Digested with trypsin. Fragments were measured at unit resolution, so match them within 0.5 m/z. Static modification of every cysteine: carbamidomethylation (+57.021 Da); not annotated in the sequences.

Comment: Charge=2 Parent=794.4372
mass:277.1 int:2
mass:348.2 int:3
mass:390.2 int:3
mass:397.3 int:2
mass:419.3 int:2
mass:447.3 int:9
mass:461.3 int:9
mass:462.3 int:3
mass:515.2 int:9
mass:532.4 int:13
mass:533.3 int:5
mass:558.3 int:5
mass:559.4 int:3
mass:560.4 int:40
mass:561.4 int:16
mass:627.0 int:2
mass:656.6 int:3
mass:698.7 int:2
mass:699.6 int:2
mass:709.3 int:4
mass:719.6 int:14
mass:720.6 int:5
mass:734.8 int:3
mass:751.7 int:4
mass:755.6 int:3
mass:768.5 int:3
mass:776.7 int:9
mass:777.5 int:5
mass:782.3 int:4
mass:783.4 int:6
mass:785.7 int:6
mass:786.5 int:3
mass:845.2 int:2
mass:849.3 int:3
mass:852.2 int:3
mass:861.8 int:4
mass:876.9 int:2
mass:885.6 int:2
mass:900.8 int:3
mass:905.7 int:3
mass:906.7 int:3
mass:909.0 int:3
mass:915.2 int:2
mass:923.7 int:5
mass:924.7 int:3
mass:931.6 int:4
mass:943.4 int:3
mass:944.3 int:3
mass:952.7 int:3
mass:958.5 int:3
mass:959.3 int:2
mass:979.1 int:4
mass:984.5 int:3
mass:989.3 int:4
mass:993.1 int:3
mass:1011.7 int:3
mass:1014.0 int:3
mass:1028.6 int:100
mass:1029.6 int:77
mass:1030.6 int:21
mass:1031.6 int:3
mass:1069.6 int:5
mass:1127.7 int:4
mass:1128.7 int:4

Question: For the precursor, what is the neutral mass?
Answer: It comes to 1586.860 Da, via (m/z − 1.00728) × 2.

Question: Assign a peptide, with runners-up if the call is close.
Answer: LYLAVPPLYPANEK (0.99)

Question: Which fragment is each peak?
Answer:
m/z 1028.6: y9
m/z 1029.6: y9 isotope
m/z 560.4: b5
m/z 561.4: b5 isotope
m/z 532.4: a5
m/z 515.2: y9++
m/z 461.3: y4 or b4
m/z 558.3: y5
m/z 277.1: b2

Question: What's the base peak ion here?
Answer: The signal at m/z 1028.6 is annotated y9: the last 9 residues (PPLYPANEK), charge 1+.

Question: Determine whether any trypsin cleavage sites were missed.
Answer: No.

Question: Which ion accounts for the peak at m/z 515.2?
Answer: m/z 515.2 is labelled y9++, which refers to the last 9 residues (PPLYPANEK), charge 2+.